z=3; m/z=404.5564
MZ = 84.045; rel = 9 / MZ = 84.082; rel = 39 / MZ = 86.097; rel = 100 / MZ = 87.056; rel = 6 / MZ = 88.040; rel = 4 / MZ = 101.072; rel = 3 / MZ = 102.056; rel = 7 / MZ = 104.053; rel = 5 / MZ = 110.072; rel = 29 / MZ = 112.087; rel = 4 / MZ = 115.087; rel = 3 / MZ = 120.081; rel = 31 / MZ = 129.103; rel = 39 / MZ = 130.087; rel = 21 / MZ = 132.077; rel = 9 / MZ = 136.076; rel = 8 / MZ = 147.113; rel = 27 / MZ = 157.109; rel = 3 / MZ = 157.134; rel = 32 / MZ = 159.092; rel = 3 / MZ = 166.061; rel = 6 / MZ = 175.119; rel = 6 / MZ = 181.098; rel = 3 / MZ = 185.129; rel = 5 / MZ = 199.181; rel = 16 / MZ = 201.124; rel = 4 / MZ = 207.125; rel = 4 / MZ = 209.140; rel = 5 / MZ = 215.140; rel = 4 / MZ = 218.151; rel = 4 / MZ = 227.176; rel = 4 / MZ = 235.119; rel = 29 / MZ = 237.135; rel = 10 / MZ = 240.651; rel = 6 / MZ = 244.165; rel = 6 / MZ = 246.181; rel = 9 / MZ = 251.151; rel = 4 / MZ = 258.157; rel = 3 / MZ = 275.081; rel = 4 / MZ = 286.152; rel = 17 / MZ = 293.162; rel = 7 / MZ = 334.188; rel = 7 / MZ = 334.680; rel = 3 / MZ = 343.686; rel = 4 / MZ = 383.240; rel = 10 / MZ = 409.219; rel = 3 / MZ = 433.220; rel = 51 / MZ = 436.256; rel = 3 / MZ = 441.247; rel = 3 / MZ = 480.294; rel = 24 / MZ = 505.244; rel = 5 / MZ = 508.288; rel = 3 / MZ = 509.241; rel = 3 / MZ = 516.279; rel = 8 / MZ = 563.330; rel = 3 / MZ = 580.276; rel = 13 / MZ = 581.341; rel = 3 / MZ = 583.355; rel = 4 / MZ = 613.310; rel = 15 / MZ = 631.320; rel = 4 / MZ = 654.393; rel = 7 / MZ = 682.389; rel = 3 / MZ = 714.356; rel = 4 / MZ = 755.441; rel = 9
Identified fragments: {"y1": 147.113, "y2": 246.181, "y3": 383.240, "y4": 480.294, "y4²⁺": 240.651, "y5": 581.341, "y6": 682.389, "b2": 286.152, "b3": 433.220, "b5": 631.320, "y1-H2O": 129.103, "y1-NH3": 130.087, "y5-H2O": 563.330, "b5-H2O": 613.310, "b6-H2O": 714.356, "a2": 258.157, "int. PHV": 334.188, "Imm-E-H2O": 84.045, "Imm-K-NH3": 84.082, "Imm-E": 102.056, "Imm-H": 110.072, "Imm-R-NH3": 112.087, "Imm-F": 120.081}
Peptide call: REFPTTPHVK
How sure: secure
Modifications: none; Formula: C55H86N16O15; Theoretical neutral mass: 1210.6459 Da; Precursor mass error: +1.2 ppm; Explained intensity: 50%; Bonds covered: 8 of 9

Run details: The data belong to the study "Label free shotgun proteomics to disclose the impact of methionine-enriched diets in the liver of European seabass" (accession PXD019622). Sample: Dicentrarchus labrax. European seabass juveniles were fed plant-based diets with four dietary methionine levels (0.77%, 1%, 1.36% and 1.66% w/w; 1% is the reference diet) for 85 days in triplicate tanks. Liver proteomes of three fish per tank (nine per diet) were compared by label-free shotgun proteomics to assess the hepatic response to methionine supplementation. Proteolysis: trypsin. For these measurements the instrument was Q Exactive.